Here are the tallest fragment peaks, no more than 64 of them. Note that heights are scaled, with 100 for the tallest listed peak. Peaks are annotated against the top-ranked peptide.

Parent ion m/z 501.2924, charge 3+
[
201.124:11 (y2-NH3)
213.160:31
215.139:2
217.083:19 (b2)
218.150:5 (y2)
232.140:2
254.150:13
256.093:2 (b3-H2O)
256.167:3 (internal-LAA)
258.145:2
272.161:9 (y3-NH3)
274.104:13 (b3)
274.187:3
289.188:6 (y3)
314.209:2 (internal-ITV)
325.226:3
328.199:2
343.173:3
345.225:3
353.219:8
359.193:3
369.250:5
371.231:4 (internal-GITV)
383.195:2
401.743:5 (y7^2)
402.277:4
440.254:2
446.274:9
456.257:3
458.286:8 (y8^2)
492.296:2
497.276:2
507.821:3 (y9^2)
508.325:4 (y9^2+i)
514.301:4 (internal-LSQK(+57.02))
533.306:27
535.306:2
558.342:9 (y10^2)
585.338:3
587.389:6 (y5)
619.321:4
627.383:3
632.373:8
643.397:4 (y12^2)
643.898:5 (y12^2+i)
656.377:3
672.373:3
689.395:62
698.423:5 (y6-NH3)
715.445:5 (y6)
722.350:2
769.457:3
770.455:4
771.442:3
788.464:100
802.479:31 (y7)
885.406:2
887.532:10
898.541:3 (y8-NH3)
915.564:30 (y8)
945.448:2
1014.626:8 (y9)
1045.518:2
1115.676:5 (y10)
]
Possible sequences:
1. SEGITVLSQK(+57.02)LAAK (moderate, 75%)
Neutral mass: 1500.855 Da

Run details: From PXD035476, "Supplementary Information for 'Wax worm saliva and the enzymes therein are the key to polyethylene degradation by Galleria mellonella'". This sample is of Galleria mellonella origin. The study asks whether wax worm (Galleria mellonella larva) saliva and its enzymes oxidize and depolymerize polyethylene. Saliva proteins were profiled by shotgun proteomics, and fractions from size exclusion and ion exchange chromatography were analysed to narrow down candidate oxidases. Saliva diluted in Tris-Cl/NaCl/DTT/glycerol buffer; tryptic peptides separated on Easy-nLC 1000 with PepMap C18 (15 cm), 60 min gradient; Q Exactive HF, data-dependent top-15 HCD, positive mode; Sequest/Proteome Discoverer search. Conditions of this sample: material: saliva; time: larva; medium: beeswax. Digestion was done with trypsin. Instrument = Q Exactive HF.